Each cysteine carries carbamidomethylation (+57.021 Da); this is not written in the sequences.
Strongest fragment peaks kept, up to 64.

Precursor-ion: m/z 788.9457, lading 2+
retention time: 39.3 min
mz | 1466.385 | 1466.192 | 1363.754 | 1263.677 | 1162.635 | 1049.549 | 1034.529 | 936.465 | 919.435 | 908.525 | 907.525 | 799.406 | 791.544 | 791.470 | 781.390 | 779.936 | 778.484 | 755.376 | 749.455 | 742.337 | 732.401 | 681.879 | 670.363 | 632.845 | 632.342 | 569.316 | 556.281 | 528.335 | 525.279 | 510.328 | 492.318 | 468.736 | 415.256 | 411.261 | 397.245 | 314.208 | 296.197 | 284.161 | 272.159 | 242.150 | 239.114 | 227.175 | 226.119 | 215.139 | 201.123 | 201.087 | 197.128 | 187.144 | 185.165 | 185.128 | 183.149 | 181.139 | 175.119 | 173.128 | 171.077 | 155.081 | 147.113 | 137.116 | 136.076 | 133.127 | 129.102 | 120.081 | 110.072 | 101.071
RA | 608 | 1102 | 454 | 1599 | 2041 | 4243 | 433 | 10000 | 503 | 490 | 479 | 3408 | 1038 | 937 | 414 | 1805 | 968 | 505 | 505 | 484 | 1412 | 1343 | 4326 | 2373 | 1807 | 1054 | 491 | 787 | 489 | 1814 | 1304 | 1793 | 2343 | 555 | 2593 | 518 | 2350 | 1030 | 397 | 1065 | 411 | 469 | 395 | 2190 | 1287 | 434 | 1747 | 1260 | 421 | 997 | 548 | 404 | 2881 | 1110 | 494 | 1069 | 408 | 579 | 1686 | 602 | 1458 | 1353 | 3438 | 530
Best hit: ITVTLLHETGSHIR - 99%
Mods: none
Chemical formula: C69H117N21O21
Calculated monoisotopic mass: 1575.8733 Da
Precursor error: +2.3 ppm
Matched intensity: 74%
Bonds covered: 10 of 13
Taxon: Homo sapiens
Precursor neutral mass: 1575.877 Da
Assigned peaks:
936.465,y8
670.363,y6
1049.549,y9
110.072,imm(H)
799.406,y7
175.119,y1
397.245,b4-H2O
632.845,y11^2 iso1
296.197,b3-H2O
415.256,b4
215.139,b2
1162.635,y10
510.328,b5-H2O
632.342,y11^2
779.936,prec-H2O^2
468.736,y8^2
197.128,b2-H2O
1263.677,y11
732.401,y13^2
681.879,y12^2
201.123,int(TV)
187.144,a2
173.128,int(TV-CO)
569.316,y5
778.484,b7
528.335,b5
314.208,b3
919.435,y8-NH3
908.525,b8 iso1
525.279,y9^2
907.525,b8
227.175,int(LL)
781.390,y7-H2O

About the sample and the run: Sample: Homo sapiens. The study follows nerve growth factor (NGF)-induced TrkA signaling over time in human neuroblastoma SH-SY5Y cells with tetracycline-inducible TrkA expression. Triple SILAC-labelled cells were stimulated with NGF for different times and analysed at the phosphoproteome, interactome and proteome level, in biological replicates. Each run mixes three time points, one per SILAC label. Conditions of this sample: strain: SH-SY5Y; material: cells; genotype: tetracycline-inducible TrkA expression, induced; treatment: NGF, unstimulated control (SILAC mix); method: Q Exactive, triple SILAC labelling; extract: whole proteome, fractionated; silac time points: 0, 24, 48 h; fraction: F1. The proteins had been digested by trypsin. These are HCD spectra.